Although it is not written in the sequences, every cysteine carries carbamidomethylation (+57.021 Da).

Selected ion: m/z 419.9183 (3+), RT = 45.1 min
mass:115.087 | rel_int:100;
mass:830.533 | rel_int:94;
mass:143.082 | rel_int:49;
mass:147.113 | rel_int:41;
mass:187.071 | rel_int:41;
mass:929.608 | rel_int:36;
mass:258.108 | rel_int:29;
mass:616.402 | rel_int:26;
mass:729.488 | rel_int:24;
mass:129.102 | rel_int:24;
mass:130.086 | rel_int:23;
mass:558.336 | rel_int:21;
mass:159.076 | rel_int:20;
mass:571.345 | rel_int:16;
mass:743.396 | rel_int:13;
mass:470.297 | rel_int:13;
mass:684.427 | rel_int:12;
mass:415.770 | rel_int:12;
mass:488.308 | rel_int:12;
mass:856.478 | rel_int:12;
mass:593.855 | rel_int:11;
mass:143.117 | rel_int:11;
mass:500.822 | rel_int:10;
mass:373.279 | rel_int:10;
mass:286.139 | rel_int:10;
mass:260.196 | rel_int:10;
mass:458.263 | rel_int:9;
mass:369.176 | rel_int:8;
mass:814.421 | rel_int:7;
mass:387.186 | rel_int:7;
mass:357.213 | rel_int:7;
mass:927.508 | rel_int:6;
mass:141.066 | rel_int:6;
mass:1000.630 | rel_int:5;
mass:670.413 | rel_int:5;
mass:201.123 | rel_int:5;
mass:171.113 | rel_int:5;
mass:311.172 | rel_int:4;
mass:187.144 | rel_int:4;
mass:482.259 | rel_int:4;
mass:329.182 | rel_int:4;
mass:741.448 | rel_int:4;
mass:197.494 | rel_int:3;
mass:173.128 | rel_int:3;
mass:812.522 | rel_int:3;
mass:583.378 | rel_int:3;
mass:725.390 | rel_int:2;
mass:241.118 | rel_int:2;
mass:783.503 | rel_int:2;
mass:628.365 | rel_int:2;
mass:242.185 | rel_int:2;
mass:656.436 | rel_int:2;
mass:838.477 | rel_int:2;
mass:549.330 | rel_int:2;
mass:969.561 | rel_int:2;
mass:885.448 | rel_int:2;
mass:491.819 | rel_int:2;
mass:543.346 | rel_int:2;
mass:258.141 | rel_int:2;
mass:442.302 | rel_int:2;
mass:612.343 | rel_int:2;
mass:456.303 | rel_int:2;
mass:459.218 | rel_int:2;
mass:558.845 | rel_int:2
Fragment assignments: 147.113 (y1), 260.196 (y2), 373.279 (y3), 187.144 (y3²⁺), 488.308 (y4), 616.402 (y5), 729.488 (y6), 830.533 (y7), 415.770 (y7²⁺), 929.608 (y8), 1000.630 (y9), 500.822 (y9²⁺), 558.336 (y10²⁺), 593.855 (y11²⁺), 143.082 (b2), 258.108 (b3), 129.102 (y1-H2O), 130.086 (y1-NH3), 242.185 (y2-H2O), 470.297 (y4-H2O), 812.522 (y7-H2O), 456.303 (y8-H2O²⁺), 491.819 (y9-H2O²⁺), 549.330 (y10-H2O²⁺), 115.087 (a2), 143.117 (internal-AV-CO), 159.076 (internal-AD-CO), 171.113 (internal-AV), 173.128 (internal-VT-CO), 187.071 (internal-AD), 201.123 (internal-VT), 286.139 (internal-DAV), 357.213 (internal-LKD), 387.186 (internal-DAVT), 442.302 (internal-VTLK), 458.263 (internal-TLKD)
Suggested sequence: AADAVTLKDIIK
Estimated probability: 0.99
Lower-ranked matches: none
Intensity explained: 84%
Bond coverage: 11 of 11
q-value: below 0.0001
Protein: Transaldolase (SMACR_05032, A0A8S9A325)
Neutral mass: 1256.733 Da
Termini: one end was not made by the enzyme
Stretches of unproven order: none

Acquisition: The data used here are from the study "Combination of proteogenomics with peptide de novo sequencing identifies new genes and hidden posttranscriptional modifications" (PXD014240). Sampled organism(s): Sordaria macrospora. The sample: strain: R19027 (wild type); genotype: wild type; genome: PRJNA391581; material: mycelium; time: 7 days; medium: BMM liquid medium; method: trypsin digestion, pH 8. Proteins were subjected to digestion with trypsin.